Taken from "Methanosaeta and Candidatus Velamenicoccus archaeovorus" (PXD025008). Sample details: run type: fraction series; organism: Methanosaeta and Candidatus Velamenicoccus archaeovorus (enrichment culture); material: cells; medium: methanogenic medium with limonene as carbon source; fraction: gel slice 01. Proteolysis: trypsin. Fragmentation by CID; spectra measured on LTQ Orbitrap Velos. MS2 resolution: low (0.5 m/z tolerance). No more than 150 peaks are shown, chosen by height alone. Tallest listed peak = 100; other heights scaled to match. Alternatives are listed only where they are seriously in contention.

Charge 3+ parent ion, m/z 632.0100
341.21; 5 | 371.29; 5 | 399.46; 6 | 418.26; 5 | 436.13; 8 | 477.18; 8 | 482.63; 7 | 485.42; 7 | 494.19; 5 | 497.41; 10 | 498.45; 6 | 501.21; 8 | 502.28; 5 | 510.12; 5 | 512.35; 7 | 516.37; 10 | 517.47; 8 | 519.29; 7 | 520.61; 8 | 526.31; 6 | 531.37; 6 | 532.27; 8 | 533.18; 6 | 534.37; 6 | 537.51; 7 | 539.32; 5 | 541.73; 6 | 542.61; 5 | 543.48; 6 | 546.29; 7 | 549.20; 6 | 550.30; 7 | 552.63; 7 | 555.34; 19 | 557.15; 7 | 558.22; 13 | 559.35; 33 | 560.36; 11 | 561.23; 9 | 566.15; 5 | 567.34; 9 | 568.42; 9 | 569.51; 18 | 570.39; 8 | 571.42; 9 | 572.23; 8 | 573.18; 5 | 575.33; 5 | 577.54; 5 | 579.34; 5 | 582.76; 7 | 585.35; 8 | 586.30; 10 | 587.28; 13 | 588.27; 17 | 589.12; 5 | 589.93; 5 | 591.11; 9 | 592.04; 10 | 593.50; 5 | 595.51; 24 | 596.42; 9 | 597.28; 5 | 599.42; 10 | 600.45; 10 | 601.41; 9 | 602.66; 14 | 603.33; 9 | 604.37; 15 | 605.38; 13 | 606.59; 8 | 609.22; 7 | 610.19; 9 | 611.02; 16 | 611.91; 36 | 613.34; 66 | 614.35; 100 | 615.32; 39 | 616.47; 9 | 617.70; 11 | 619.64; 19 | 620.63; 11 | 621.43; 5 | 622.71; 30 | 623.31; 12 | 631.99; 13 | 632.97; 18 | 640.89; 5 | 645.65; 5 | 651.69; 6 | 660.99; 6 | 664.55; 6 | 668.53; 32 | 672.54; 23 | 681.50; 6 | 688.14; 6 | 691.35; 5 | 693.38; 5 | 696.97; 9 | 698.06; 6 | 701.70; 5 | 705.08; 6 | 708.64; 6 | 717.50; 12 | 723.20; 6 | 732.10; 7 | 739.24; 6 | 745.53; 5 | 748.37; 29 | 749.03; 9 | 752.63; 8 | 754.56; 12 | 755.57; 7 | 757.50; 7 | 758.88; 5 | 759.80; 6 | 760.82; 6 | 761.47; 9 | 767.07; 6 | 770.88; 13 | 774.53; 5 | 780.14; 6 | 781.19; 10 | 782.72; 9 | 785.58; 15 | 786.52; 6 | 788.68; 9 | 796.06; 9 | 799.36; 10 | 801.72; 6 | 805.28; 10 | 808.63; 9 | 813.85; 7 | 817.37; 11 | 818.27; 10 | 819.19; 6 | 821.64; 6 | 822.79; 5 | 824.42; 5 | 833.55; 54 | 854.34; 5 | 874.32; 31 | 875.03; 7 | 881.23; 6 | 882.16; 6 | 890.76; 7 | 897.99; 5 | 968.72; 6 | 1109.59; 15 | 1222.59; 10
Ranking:
1. DLGISEHDLELIGELLK	0.99
Monoisotopic mass: 1893.0095 Da; Mass error: -0.7 ppm
Annotated peaks: 555.34 -> b(10)^2+, 559.35 -> y(5), 560.36 -> y(5) iso1, 611.91 -> b(11)^2+, 668.53 -> b(12)^2+, 672.54 -> y(6), 696.97 -> b(13)^2+, 748.37 -> y(13)^2+, 761.47 -> b(14)^2+, 785.58 -> y(7), 786.52 -> y(7) iso1, 805.28 -> y(14)^2+, 833.55 -> y(15)^2+, 874.32 -> b(16)^2+, 1109.59 -> b(10), 1222.59 -> b(11)